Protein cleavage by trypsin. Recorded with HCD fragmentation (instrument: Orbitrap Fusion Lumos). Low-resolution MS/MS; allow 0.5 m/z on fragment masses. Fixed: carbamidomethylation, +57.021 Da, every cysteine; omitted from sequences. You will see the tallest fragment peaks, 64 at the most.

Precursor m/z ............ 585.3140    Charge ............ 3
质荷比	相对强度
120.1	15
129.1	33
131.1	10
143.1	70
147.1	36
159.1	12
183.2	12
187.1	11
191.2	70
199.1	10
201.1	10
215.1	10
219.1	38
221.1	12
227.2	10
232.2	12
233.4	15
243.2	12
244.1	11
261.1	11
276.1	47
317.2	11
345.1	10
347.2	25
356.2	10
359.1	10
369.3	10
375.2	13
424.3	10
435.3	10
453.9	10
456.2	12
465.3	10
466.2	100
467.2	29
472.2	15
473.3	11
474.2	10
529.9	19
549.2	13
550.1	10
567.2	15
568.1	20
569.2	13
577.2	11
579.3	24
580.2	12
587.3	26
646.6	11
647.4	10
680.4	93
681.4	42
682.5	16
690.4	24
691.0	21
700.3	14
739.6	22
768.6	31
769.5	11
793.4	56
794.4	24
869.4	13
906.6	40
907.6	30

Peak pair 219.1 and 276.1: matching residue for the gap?
For a gap of 57.0, the match is glycine (G), with residue mass 57.0.

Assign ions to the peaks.
y2 232.2, y3 369.3, y4 466.2, y6 680.4, y7 793.4, y8 906.6, y8++ 453.9, y13++ 690.4, y15++ 768.6, b2 219.1, b3 276.1, b4 375.2, b6 549.2, y2-NH3 215.1, b2-H2O 201.1, a2 191.2, a4 347.2, y4 isotope 467.2, y6 isotope 681.4, y7 isotope 794.4, y8 isotope 907.6

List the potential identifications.
SMGVSSGLELITLPHGR
Match confidence: high, 99%
Could also be: none in contention